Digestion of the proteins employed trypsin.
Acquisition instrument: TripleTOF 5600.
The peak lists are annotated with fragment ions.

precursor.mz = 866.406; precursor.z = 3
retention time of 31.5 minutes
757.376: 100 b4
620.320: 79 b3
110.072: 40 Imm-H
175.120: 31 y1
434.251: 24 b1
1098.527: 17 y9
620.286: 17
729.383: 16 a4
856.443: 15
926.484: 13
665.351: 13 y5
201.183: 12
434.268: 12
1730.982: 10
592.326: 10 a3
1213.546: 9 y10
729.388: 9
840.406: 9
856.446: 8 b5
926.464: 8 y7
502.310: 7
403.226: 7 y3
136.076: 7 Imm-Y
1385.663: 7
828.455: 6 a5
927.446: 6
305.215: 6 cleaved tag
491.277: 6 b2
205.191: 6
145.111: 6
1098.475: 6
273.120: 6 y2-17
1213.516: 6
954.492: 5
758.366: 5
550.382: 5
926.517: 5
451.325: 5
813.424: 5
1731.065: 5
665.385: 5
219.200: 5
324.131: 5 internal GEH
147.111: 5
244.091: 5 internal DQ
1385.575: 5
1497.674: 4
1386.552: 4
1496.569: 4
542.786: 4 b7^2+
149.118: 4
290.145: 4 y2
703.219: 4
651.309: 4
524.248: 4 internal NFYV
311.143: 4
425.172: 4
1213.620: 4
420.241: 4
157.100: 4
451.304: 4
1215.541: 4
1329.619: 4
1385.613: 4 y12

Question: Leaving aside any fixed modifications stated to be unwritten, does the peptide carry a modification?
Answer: Yes, modified as follows: an iTRAQ 8-plex tag on the N-terminus.

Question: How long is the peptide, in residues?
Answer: The peptide has 20 residues.

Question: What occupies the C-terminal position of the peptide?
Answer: The residue is arginine (R).

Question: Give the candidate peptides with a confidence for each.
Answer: (itraq8)-EGEHVIDQGDDGDNFYVIDR - firm

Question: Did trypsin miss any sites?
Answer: There are none.

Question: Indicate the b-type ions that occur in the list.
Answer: b1, b2, b3, b4, b5 and b7.

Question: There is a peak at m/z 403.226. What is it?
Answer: m/z: 403.226 | Ion: y3 | Description: the last 3 residues (IDR), charge 1+

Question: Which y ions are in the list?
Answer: y1, y2, y3, y5, y7, y9, y10 and y12.